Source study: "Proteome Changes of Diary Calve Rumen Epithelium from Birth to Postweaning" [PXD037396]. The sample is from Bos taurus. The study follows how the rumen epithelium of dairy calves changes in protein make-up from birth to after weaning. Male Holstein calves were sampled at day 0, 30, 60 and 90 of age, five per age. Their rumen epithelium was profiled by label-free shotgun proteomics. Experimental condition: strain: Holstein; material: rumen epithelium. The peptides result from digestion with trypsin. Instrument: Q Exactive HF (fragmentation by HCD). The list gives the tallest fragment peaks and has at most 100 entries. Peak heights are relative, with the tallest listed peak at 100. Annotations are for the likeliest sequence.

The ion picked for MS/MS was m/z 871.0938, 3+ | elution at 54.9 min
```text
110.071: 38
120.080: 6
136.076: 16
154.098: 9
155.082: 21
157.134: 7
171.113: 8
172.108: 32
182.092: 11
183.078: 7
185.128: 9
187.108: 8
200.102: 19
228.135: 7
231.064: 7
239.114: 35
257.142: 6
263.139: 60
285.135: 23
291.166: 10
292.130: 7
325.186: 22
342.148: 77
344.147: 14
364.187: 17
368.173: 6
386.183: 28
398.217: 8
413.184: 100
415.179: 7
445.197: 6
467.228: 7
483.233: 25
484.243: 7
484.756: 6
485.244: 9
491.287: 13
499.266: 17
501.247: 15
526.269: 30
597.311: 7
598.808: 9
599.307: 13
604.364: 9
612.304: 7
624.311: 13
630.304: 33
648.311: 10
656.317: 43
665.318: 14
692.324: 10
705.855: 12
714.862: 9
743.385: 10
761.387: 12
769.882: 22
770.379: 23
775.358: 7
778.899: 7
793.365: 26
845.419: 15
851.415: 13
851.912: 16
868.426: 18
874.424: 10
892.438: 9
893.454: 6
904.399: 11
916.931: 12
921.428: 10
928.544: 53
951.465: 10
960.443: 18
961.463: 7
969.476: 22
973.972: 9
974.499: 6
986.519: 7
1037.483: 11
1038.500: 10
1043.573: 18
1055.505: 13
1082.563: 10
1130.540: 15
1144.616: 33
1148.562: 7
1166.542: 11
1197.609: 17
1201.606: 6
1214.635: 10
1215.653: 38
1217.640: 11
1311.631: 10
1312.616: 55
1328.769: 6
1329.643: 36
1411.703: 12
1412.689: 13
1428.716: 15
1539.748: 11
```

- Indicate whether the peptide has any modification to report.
  No, none to report.

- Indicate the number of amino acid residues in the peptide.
  Peptide length = 22 residues.

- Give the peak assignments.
  y2 +PF 263.139 | y3 +T 364.187 | y4 +H 501.247 | y5 +F 648.311 | y6 +I 761.387 | y7 +M 892.438 | y8 +Y 1055.505 | b2 +QA 200.102 | b5 +GID 485.244 | b9 986.519 | b11 +LD 1214.635 | b12 +D 1329.643 | b12^2 665.318 | b13 +V 1428.716 | b13^2 714.862 | b14^2 +Q 778.899 | y4-18 483.233 | y5-18 630.304 | y6-18 743.385 | y7-18 874.424 | y8-18 1037.483 | y9-17 1166.542 | b2-18 182.092 | b2-17 183.078 | b3-18 239.114 | b5-18 467.228 | b6-17 624.311 | b8-17 868.426 | b9-17 969.476 | b9-18^2 484.756 | b10-17 1082.563 | b11-17 1197.609 | b11-18^2 598.808 | b11-17^2 599.307 | b12-18 1311.631 | b12-17 1312.616 | b12-18^2 656.317 | b13-17 1411.703 | b13-18^2 705.855 | b14-17 1539.748 | b14-18^2 769.882 | b14-17^2 770.379 | b15-18^2 851.415 | b15-17^2 851.912 | b16-18^2 916.931 | b17-17^2 973.972 | a2 172.108 | int(GI) 171.113 | int(VQ) 228.135 | int(FH-28) 257.142 | int(FH) 285.135 | int(QY) 292.130 | int(LDD) 344.147 | int(FHT-18) 368.173 | int(FHT) 386.183 | int(IFH) 398.217 | int(TLDD) 445.197 | int(IFHT) 499.266 | immonium H 110.071 | immonium F 120.080 | immonium Y 136.076

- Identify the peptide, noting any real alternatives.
  QAGIDRPFTLDDVQYMIFHTPF (confidence 99%)

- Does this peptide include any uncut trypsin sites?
  Count: 0.

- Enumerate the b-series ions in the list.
  b2, b5, b9, b11, b12, b13 and b14.

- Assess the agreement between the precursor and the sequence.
  Calc. m/z 871.0932, error +0.7 ppm.